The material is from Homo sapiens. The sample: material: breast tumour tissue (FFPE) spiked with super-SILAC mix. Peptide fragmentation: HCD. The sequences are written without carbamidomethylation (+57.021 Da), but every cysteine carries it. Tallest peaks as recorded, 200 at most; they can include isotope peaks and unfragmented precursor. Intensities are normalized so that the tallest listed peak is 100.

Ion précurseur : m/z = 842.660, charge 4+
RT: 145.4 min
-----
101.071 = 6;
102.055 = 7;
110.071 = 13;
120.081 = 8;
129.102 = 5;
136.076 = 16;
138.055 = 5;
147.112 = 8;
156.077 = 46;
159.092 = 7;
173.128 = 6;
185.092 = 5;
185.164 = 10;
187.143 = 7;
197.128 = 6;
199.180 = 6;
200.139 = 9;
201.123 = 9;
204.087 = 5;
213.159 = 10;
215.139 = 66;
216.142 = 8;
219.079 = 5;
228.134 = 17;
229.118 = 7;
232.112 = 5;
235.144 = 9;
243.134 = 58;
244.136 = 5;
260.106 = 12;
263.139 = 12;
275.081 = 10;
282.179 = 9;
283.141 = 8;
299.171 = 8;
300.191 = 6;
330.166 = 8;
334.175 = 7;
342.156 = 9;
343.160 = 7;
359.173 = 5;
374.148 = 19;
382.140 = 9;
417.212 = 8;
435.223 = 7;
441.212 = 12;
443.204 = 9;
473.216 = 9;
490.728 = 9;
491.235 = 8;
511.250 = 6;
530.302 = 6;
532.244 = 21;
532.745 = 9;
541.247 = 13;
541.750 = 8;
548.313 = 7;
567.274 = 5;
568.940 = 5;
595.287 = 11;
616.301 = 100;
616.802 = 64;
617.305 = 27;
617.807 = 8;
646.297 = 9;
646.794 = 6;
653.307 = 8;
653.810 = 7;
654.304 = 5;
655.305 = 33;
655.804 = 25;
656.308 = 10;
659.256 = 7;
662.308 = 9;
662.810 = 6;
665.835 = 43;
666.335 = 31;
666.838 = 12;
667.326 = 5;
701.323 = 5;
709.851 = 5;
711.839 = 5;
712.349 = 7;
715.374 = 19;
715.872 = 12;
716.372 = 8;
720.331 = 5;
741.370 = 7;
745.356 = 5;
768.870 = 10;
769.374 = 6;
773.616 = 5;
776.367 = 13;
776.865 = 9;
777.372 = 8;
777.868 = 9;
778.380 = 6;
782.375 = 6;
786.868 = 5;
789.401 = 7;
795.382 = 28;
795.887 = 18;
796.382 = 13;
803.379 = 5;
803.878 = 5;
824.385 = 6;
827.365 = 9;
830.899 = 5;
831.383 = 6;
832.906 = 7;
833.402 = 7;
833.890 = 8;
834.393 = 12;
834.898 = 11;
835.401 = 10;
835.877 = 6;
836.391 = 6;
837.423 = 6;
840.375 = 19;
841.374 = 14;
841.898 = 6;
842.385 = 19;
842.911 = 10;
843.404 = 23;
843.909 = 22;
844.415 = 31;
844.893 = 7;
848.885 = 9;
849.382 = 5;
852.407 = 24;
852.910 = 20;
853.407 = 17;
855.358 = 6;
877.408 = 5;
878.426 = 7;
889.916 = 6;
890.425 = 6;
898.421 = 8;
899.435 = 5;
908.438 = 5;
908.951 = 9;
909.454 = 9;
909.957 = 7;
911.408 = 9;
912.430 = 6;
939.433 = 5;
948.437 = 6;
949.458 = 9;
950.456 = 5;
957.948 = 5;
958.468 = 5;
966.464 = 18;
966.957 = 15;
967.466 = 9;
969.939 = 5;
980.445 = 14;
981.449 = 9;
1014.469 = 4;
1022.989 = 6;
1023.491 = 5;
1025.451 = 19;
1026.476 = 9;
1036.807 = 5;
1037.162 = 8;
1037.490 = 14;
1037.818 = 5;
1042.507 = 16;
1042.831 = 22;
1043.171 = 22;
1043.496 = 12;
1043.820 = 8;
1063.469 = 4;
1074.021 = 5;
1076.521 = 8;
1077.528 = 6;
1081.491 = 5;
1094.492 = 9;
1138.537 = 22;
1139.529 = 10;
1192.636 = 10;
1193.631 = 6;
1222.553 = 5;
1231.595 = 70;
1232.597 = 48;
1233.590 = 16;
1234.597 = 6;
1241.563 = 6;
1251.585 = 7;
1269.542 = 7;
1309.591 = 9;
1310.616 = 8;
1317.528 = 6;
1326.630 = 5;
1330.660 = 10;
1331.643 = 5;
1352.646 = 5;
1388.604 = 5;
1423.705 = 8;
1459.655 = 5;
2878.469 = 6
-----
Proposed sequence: IEPSSSHVAEGQTLDLNCVVPGQAHAQVTWH
Certainty: confident
Also possible: n/a
Modifications: only the fixed ones | Calculated monoisotopic mass: 3366.6051 Da | Protein match: Basement membrane-specific heparan sulfate proteoglycan core protein (HSPG2, P98160) | Location: 2156-2186
Assignments: 616.301 y11^2+ | 1231.595 y11 | 215.139 a2 | 616.802 y11^2+ isotope | 243.134 b2 | 1232.597 y11 isotope | 156.077 y1 | 665.835 y12^2+ | 666.335 y12^2+ isotope | 844.415 y23^3+ | 795.382 y14^2+ | 617.305 y11^2+ 2nd isotope | 852.407 y15^2+ | 852.910 y15^2+ isotope | 715.374 y13^2+ | 374.148 NCV internal | 966.464 y17^2+ | 795.887 y14^2+ isotope | 228.134 LN internal | 853.407 y15^2+ 2nd isotope | 1042.507 y29^3+ | 1233.590 y11 2nd isotope | 776.367 b15^2+ | 796.382 y14^2+ 2nd isotope | 110.071 imm. H | 715.872 y13^2+ isotope | 260.106 CV internal | 666.838 y12^2+ 2nd isotope | 595.287 PSSSHV internal | 1330.660 y12 | 275.081 NC internal | 662.308 b13^2+ | 1094.492 b11 | 200.139 LN-CO internal | 201.123 VT internal | 776.865 b15^2+ isotope | 443.204 y3 | 777.868 b15^2+ 3rd isotope | 909.454 y16^2+ isotope | 342.156 y2 | 473.216 NCVV internal | 949.458 y8 | 908.951 y16^2+ | 653.307 y5-NH3 | 216.142 a2 isotope | 777.372 b15^2+ 2nd isotope | 491.235 PGQAH internal | 716.372 y13^2+ 2nd isotope | 330.166 TLD internal | 299.171 AQV internal | 283.141 PGQ internal | 617.807 y11^2+ 3rd isotope | 833.402 b16^2+ isotope | 878.426 y7 | 832.906 b16^2+ | 102.055 imm. E | 229.118 LD internal | 741.370 y6 | 159.092 imm. W | 343.160 DLN internal | 909.957 y16^2+ 2nd isotope | 889.916 b17^2+ | 197.128 VP internal | 837.423 b8 | 662.810 b13^2+ isotope | 890.425 b17^2+ isotope | 173.128 VT-CO internal | 1234.597 y11 3rd isotope | 824.385 b16-NH3^2+ | 1022.989 y18^2+ | 101.071 imm. Q | 969.939 b18^2+ | 957.948 y17-NH3^2+ | 359.173 CVV internal | 232.112 CV-CO internal | 720.331 b7-H2O | 185.092 PS internal | 244.136 b2 isotope | 709.851 b14-H2O^2+ | 786.868 y14-NH3^2+ | 1222.553 b12 | 908.438 b9 | 1023.491 y18^2+ isotope | 654.304 y5-NH3 isotope | 950.456 y8 isotope